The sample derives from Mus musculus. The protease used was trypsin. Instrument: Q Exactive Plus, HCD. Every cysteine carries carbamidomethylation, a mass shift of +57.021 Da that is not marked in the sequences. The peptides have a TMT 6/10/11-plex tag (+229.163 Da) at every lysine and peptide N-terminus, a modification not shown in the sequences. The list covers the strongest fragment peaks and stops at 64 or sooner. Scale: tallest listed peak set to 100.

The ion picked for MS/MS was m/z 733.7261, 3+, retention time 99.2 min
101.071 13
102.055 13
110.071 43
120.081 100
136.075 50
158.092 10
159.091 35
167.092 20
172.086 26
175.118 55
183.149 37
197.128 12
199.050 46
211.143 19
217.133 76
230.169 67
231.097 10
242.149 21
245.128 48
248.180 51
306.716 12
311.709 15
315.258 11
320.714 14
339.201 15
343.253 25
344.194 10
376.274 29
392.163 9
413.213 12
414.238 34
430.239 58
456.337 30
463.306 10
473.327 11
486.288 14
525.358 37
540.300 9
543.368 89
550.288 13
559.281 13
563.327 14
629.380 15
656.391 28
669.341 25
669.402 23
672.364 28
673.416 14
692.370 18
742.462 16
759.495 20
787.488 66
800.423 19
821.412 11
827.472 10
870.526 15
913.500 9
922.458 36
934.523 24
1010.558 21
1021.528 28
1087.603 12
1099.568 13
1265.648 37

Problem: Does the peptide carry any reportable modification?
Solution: Yes, this peptide has oxidation on M6.

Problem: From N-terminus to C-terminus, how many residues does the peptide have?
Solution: Length: 16 residues.

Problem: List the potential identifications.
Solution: LLSPFM[+15.9949]PFVTEELFQR
Assignment confidence: 99%
Could also be: none

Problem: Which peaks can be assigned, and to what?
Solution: 101.071 [Imm-Q], 102.055 [Imm-E], 120.081 [Imm-F], 158.092 [y1-NH3+], 175.118 [y1+], 230.169 [intact tag], 315.258 [a1+], 343.253 [b1+], 344.194 [internal PFV], 392.163 [internal PFM[+15.9949]], 456.337 [b2+], 525.358 [b3-H2O+], 543.368 [b3+], 563.327 [y4+], 692.370 [y5+], 759.495 [a5+], 787.488 [b5+], 821.412 [y6+], 870.526 [b6-CH4SO+], 922.458 [y7+], 934.523 [b6+], 1021.528 [y8+], 1265.648 [y10+]

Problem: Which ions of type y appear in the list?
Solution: y1, y4, y5, y6, y7, y8 and y10.